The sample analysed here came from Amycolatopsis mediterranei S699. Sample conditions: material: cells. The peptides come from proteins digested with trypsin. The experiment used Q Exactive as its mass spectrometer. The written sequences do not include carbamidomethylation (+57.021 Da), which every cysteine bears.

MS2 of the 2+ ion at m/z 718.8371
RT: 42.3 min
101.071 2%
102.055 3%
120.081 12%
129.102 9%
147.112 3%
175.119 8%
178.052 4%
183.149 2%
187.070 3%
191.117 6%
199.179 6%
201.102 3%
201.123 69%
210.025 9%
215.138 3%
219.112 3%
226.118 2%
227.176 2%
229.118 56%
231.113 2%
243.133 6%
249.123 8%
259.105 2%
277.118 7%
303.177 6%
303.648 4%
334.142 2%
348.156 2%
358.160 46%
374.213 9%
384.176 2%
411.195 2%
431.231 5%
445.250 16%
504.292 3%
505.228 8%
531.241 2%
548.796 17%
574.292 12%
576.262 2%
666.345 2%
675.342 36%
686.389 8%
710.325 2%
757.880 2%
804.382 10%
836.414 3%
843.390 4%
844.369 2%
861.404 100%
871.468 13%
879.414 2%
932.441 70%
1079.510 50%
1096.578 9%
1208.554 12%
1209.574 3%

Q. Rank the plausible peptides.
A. DLEFAGETEAAQR
Confidence in the match: very strong, 99%
Alternatives: none found

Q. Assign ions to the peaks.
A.
y8: 861.40
y9: 932.44
a2: 201.12
b2: 229.12
y10: 1079.51
b3: 358.16
y6: 675.34
y4: 445.25
y11: 1208.55
y5: 574.29
imm F: 120.08
y7: 804.38
y3: 374.21
b4: 505.23
y1: 175.12
int(EF-28): 249.12
int(EF): 277.12
int(LE): 243.13
int(FA-28): 191.12
y2: 303.18
y8-18: 843.39
imm E: 102.06
int(GE): 187.07
int(FA): 219.11
int(LE-28): 215.14
prec-17^2: 710.33
int(EFA): 348.16
imm Q: 101.07
b5: 576.26
int(EF-18): 259.11

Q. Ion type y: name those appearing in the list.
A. y1, y2, y3, y4, y5, y6, y7, y8, y9, y10 and y11.

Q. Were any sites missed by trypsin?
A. It has none.

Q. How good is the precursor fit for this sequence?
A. +1.2 ppm, based on a calculated m/z of 718.8362.